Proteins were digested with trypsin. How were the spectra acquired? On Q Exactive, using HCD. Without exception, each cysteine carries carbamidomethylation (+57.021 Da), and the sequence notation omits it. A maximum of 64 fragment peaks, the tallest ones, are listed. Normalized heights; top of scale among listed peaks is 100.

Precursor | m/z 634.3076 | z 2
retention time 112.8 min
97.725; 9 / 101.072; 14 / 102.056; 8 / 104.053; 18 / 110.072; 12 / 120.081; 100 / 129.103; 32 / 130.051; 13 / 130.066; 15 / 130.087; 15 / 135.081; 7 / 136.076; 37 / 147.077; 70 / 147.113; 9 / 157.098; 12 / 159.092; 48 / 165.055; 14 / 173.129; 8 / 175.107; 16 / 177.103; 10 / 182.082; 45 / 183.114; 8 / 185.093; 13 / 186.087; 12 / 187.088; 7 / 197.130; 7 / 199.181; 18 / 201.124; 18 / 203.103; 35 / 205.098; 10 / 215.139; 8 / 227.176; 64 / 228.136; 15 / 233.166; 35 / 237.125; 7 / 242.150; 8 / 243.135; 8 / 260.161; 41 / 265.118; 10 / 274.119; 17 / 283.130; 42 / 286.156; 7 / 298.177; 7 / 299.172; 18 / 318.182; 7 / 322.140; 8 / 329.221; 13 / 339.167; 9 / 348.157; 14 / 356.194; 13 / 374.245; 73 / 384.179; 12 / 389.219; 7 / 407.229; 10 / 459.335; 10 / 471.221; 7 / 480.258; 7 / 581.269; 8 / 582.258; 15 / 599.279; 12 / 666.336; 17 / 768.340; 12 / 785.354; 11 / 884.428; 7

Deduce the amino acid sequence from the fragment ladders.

With a charge of 2+, the precursor at m/z 634.3076 amounts to 1266.601 Da as a neutral molecule.

The y-ion series, read from the C-terminus, with a start of 19.018 (water plus a proton):
y1 182.082: +163.064 = Y
y2 283.130: +101.048 = T
y3 384.179: +101.049 = T
MH+ exceeds the last y ion by 883.43, corresponding to unidentified residues

Here is the b series, read from the N-terminus and starting from a proton (1.007):
b 471.221: +470.214 = unidentified residues
b 599.279: +128.058 = Q
b 785.354: +186.075 = W
b 884.428: +99.074 = V
MH+ minus water minus the last b ion: 365.17 = unidentified residues

Putting the steps together: {470.214}QWVTTY. This is not a full sequence.

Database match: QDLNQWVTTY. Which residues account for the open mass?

The gap of 470.214 is QDLN, calculated 470.213.
Whole peptide: calculated 1266.588 Da, measured 1266.601.

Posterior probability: 99%
Ions assigned:
182.082	y1
283.130	y2
384.179	y3
471.221	b4
599.279	b5
785.354	b6
884.428	b7
265.118	y2-H2O
339.167	b3-H2O
581.269	b5-H2O
582.258	b5-NH3
768.340	b6-NH3
101.072	a1
356.194	int LNQ
136.076	imm(Y)
159.092	imm(W)